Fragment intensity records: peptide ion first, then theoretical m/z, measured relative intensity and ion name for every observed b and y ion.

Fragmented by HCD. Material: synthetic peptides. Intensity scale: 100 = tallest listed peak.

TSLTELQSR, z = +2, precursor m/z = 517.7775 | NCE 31
175.119 15 y1+
189.087 29 b2+
262.151 8 y2+
302.171 5 b3+
367.196 6 y6++
390.210 15 y3+
403.219 6 b4+
423.738 18 y7++
503.294 32 y4+
532.261 1 b5+
632.336 47 y5+
733.384 100 y6+
846.468 45 y7+
933.500 8 y8+

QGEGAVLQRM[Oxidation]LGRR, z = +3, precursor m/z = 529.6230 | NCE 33
175.119 100 y1+
186.087 25 b2+
315.130 19 b3+
388.242 6 y3+
402.735 6 y6++
466.764 19 y7++
523.306 44 y8++
572.840 38 y9++
608.359 19 y10++
636.870 75 y11++
701.391 44 y12++
706.875 12 b13++
729.902 56 y13++

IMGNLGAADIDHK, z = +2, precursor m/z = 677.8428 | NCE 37
147.113 14 y1+
245.132 39 b2+
284.172 99 y2+
302.153 16 b3+
399.199 31 y3+
416.196 24 b4+
470.248 2 y9++
512.283 27 y4+
529.280 6 b5+
627.310 22 y5+
698.347 35 y6+
769.384 21 y7+
826.405 100 y8+
939.489 26 y9+
1053.532 7 y10+
1110.554 38 y11+
1241.594 7 y12+

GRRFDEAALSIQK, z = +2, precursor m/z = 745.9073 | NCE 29
275.171 14 y2+
475.287 14 y4+
552.283 29 b10++
608.825 29 b11++
632.326 71 b5+
672.855 100 b12++
859.488 43 y8+

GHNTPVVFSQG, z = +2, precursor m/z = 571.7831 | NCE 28
195.088 14 b2+
204.098 48 y2+
254.119 2 b5++
291.130 49 y3+
303.653 2 b6++
309.131 8 b3+
353.188 19 b7++
410.178 36 b4+
426.722 31 b8++
438.198 23 y4+
470.238 17 b9++
507.231 3 b5+
534.267 2 b10++
537.267 8 y5+
606.299 36 b6+
705.368 100 b7+
733.388 4 y7+
834.436 11 y8+
852.436 51 b8+
939.468 19 b9+

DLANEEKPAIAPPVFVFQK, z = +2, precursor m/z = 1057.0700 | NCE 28
147.113 5 y1+
229.118 9 b2+
275.171 14 y2+
300.155 9 b3+
414.198 14 b4+
422.240 36 y3+
521.308 14 y4+
543.241 36 b5+
668.377 23 y5+
672.284 36 b6+
721.432 18 y13++
723.385 9 b14++
785.953 5 y14++
796.920 9 b15++
800.378 14 b7+
846.454 9 b16++
864.498 9 y7+
907.496 9 y16++
943.015 9 y17++
961.551 100 y8+
968.468 9 b9+
999.557 14 y18++
1032.588 45 y9+
1081.552 23 b10+
1145.672 9 y10+
1152.589 50 b11+
1313.762 77 y12+

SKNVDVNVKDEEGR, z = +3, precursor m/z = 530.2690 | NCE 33
175.119 2 y1+
181.095 1 y3++
216.134 35 b2+
232.140 16 y2+
330.177 7 b3+
361.183 7 y3+
367.177 9 y6++
416.712 5 y7++
429.246 3 b4+
473.733 11 y8++
490.226 15 y4+
523.267 28 y9++
544.273 7 b5+
580.781 37 y10++
605.253 43 y5+
630.315 33 y11++
643.341 4 b6+
679.333 7 b12++
687.336 100 y12++
733.348 32 y6+
751.384 1 y13++
757.384 7 b7+
832.416 10 y7+
856.452 3 b8+
946.459 15 y8+
1045.527 5 y9+
1160.554 13 y10+

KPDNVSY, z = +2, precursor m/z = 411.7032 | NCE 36
182.081 100 y1+
226.155 13 b2+
269.113 14 y2+
341.182 9 b3+
455.225 37 b4+
554.293 34 b5+
641.325 10 b6+

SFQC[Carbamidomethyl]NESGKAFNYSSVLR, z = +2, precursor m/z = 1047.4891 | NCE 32
175.119 28 y1+
235.108 12 b2+
288.203 6 y2+
363.166 20 b3+
474.303 6 y4+
523.197 12 b4+
561.336 25 y5+
724.399 19 y6+
766.282 5 b6+
786.394 5 y14++
838.442 25 y7+
866.410 29 y15++
930.439 25 y16++
985.510 56 y8+
1056.547 100 y9+
1184.642 19 y10+
1241.664 54 y11+
1328.696 74 y12+
1457.738 22 y13+
1571.781 29 y14+
1731.812 20 y15+

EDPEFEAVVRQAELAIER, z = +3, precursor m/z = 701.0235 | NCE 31
175.119 6 y1+
245.077 8 b2+
304.162 1 y2+
342.130 3 b3+
417.246 2 y3+
471.172 2 b4+
488.283 4 y4+
543.307 10 y9++
592.841 15 y10++
601.367 7 y5+
618.241 2 b5+
642.375 19 y11++
677.894 43 y12++
730.409 3 y6+
742.415 59 y13++
801.446 3 y7+
815.949 100 y14++
880.471 37 y15++
928.997 51 y16++
929.505 59 y8+
986.510 2 y17++